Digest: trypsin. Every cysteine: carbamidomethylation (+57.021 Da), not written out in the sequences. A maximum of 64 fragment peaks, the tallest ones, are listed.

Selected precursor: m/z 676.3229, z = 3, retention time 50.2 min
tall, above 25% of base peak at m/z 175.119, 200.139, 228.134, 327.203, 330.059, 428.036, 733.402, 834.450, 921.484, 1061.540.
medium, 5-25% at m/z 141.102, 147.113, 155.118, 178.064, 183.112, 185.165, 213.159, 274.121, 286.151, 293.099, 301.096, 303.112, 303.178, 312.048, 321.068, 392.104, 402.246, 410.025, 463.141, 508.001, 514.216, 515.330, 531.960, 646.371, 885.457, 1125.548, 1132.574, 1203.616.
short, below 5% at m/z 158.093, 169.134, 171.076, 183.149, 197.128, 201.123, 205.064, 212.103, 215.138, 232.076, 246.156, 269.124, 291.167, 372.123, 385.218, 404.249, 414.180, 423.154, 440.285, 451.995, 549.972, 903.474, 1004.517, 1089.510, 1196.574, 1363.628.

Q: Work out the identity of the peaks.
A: {"200.139": "a2", "733.402": "y6", "228.134": "b2", "921.484": "y8", "327.203": "b3", "1061.540": "y10-CH4SO", "834.450": "y7", "175.119": "y1", "402.246": "y3", "515.330": "y4", "646.371": "y5", "303.178": "y2", "1132.574": "y11-CH4SO", "392.104": "int(CCA)", "286.151": "y2-NH3", "463.141": "int(CCAA)", "1125.548": "y10", "213.159": "int(IV)", "185.165": "int(IV-CO)", "303.112": "int(CAA)", "1203.616": "y12-CH4SO", "321.068": "int(CC)", "274.121": "int(LC)", "1196.574": "y11", "1004.517": "y9-CH4SO", "440.285": "b4", "423.154": "int(M[+15.9949]STS)", "232.076": "int(CA)", "385.218": "y3-NH3", "205.064": "int(GM[+15.9949])", "903.474": "y8-H2O", "158.093": "y1-NH3"}

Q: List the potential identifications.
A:
1) NIVLCCAAGM[+15.9949]STSMLVQR 99%

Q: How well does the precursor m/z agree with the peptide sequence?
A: The m/z calculates to 676.3229, so the error is 0.0 ppm.

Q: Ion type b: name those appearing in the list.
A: b2, b3 and b4.

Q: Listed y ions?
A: y1, y2, y3, y4, y5, y6, y7, y8, y10 and y11.